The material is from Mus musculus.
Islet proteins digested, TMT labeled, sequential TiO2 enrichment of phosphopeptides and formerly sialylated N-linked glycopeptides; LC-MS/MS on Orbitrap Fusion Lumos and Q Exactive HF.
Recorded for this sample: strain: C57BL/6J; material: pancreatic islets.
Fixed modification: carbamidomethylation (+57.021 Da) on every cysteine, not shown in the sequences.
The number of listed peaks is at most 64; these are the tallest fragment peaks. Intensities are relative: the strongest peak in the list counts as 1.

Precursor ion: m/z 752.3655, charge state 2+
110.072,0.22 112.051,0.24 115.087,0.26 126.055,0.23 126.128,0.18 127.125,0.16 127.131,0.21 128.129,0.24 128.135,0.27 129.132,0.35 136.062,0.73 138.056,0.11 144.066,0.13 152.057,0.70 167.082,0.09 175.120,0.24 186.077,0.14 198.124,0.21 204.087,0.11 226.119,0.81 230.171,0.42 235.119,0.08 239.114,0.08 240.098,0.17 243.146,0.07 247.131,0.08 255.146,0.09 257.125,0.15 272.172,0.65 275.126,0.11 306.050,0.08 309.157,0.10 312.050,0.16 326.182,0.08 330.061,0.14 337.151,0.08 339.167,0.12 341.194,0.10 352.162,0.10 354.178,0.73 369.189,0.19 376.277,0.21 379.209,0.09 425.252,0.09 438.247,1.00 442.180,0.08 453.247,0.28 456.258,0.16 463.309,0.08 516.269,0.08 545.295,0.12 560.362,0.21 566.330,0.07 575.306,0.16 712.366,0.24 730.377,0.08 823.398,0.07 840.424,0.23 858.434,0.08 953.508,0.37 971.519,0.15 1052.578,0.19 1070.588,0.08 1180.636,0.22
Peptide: PQQVIQHHPS[Phospho]PR [very high, 99%]
Modified residues: phosphorylation on S10
Elemental formula: C62H99N22O20P
Explained intensity: 48%
Bond coverage: 6 of 11
Source protein: Bromodomain-containing protein 4 (Brd4, Q9ESU6)
Protein positions: 1039-1050
Neutral mass: 1502.716 Da
Marked peaks: 175.120 y1+; 272.172 y2+; 226.119 b2+; 354.178 b3+; 453.247 b4+; 566.330 b5+; 255.146 y2-NH3+; 341.194 y3-H3PO4+; 438.247 y4-H3PO4+; 575.306 y5-H3PO4+; 712.366 y6-H3PO4+; 840.424 y7-H3PO4+; 953.508 y8-H3PO4+; 1052.578 y9-H3PO4+; 1180.636 y10-H3PO4+; 337.151 b3-NH3+; 198.124 a2+; 326.182 a3+; 425.252 a4+; 235.119 internal HP; 247.131 internal HH-CO; 257.125 internal QQ; 275.126 internal HH; 379.209 internal IQH; 516.269 internal IQHH; 110.072 Imm-H